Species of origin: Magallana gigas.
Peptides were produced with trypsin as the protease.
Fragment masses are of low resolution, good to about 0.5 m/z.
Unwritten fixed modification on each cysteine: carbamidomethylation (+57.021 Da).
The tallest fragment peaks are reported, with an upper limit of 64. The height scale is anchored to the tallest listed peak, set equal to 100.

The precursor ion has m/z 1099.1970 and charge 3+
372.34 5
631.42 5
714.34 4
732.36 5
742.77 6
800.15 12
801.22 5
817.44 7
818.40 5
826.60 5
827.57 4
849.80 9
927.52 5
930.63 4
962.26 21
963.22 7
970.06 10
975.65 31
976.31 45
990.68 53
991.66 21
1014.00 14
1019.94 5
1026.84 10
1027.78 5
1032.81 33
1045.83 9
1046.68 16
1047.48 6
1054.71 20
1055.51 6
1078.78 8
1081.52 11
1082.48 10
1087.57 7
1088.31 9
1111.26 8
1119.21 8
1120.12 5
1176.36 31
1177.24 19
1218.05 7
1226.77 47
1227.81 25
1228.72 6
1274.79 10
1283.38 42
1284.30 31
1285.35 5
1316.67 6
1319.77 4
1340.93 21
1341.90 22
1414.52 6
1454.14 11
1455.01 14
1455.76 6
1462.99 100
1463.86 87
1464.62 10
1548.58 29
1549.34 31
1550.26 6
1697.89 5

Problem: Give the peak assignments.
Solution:
- b4, 372.34
- b7-NH3, 714.34
- b15^2 or y13^2, 800.15
- y14^2 or b16^2, 849.80
- b9-H2O, 927.52
- y16^2 or b18-H2O^2, 962.26
- y25^3, 975.65
- y17^2, 990.68
- y27^3, 1032.81
- y18-H2O^2 or y18-NH3^2, 1045.83
- y18^2, 1054.71
- y9-NH3, 1081.52
- y19^2, 1119.21
- y20^2, 1176.36
- y10 or y21^2, 1226.77
- y22^2, 1283.38
- b12, 1316.67
- y23^2, 1340.93
- y24^2, 1414.52
- y25-H2O^2 or y25-NH3^2, 1454.14
- y25^2, 1462.99
- y27^2, 1548.58

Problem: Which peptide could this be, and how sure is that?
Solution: TVGNPFDLTNEQGPQVDQEQTDKIMSYIK
Estimated confidence: 99%

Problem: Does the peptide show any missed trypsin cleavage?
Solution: 1, on the C-terminal side of K23.

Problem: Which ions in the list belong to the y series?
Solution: y17, y18, y19, y20, y22, y23, y24, y25 and y27.

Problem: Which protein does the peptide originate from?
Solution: aldehyde dehydrogenase (NAD(+)) (CGI_10012671, K1QNT7), residues 349 to 377; it is shared, with other genes numbering 2.

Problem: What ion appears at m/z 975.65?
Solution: mz=975.65; ion=y25^3; description=the last 25 residues (PFDLTNEQGPQVDQEQTDKIMSYIK), charge 3+